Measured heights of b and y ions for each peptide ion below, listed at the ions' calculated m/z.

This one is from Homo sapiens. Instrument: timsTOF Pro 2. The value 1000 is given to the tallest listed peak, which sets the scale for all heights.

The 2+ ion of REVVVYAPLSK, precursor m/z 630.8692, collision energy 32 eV
444.2816 = 1000 (y4); 777.4505 = 774 (y7); 583.3562 = 730 (b5); 234.1448 = 687 (y2); 1027.5935 = 669 (b9)
515.3188 = 600 (y5); 1114.6255 = 574 (b10); 817.4567 = 539 (b7); 975.5873 = 322 (y9); 746.4196 = 235 (b6)

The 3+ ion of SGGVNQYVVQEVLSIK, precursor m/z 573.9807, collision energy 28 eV
408.7449 = 1000 (y7++); 805.3839 = 949 (b8); 347.2289 = 847 (y3); 559.3813 = 781 (y5); 653.3743 = 708 (y11++)
460.3130 = 643 (y4); 915.5510 = 621 (y8); 543.2521 = 489 (b6); 816.4825 = 482 (y7); 688.4240 = 474 (y6)
904.4523 = 423 (b9); 1161.5535 = 409 (b11); 706.3155 = 394 (b7); 301.1506 = 285 (b4); 1177.6827 = 255 (y10)
1014.6194 = 212 (y9)

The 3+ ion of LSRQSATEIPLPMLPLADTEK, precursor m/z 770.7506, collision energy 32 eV
493.7669 = 1000 (b9++); 557.7943 = 818 (y10++); 662.8627 = 594 (y12++); 986.5266 = 448 (b9); 773.4039 = 445 (y7)
437.2249 = 425 (b8++); 542.2933 = 378 (b10++); 712.8820 = 370 (b13++); 769.4240 = 343 (b14++); 387.2056 = 329 (y7++)
1114.5813 = 329 (y10); 873.4424 = 321 (b8); 643.3522 = 287 (b6); 1017.5285 = 282 (y9); 719.4047 = 276 (y13++)
377.2031 = 273 (y3); 1196.6633 = 273 (b11); 598.8353 = 271 (b11++); 647.3617 = 260 (b12++); 817.9504 = 260 (b15++)
886.4880 = 246 (y8); 1324.7181 = 232 (y12); 1227.6653 = 215 (y11); 676.3512 = 171 (y6); 1424.7566 = 138 (b13)

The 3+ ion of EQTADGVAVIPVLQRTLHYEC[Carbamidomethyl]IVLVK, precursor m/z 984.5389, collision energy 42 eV
1126.1534 = 1000 (y19++); 701.3101 = 688 (b7); 1041.1006 = 490 (y17++); 1090.6349 = 464 (y18++); 984.4996 = 448 (b10)
871.4156 = 404 (b9); 359.1561 = 334 (b3); 1204.1984 = 333 (y21++); 772.3472 = 299 (b8); 1261.7118 = 291 (y22++)
545.2202 = 259 (b5); 258.1085 = 234 (b2); 1347.7542 = 222 (y24++); 430.1932 = 213 (b4); 1175.6876 = 177 (y20++)
359.2653 = 165 (y3); 965.0312 = 160 (b18++); 602.2416 = 149 (b6); 580.8102 = 140 (y9++); 839.9598 = 140 (b16++)
765.9267 = 127 (y12++); 829.9560 = 121 (y13++); 886.4980 = 100 (y14++); 1247.6416 = 100 (b22++); 1353.7178 = 95 (b24++)
1023.5543 = 90 (y8); 860.4910 = 86 (y7); 1297.1758 = 86 (b23++); 731.4484 = 83 (y6); 246.1812 = 78 (y2)
1403.2521 = 75 (b25++); 936.0322 = 60 (y15++); 1297.2303 = 60 (y23++); 984.5586 = 53 (y16++); 1273.6973 = 51 (y10)
458.3337 = 47 (y4); 1160.6133 = 35 (y9); 1180.6208 = 34 (b12); 1374.7450 = 29 (y11); 571.4178 = 25 (y5)
1046.5629 = 25 (b19++); 896.5018 = 17 (b17++); 637.3523 = 12 (y10++)

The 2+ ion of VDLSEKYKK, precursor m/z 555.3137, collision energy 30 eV
782.4407 = 1000 (y6); 438.2711 = 798 (y3); 895.5247 = 659 (y7); 1010.5517 = 534 (y8); 695.4086 = 433 (y5)
672.3563 = 423 (b6); 544.2613 = 394 (b5); 835.4196 = 389 (b7); 963.5146 = 279 (b8); 566.3661 = 245 (y4)

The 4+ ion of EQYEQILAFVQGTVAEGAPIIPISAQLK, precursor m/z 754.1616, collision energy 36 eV
378.7343 = 1000 (y7++); 904.4411 = 993 (b7); 756.4614 = 942 (y7); 1122.5466 = 942 (b9); 659.4086 = 669 (y6)
421.1718 = 633 (b3); 678.2729 = 604 (b5); 459.2926 = 597 (y4); 1079.6823 = 597 (y10); 791.3570 = 583 (b6)
540.3448 = 482 (y10++); 546.3246 = 475 (y5); 975.4782 = 295 (b8); 1221.6150 = 273 (b10)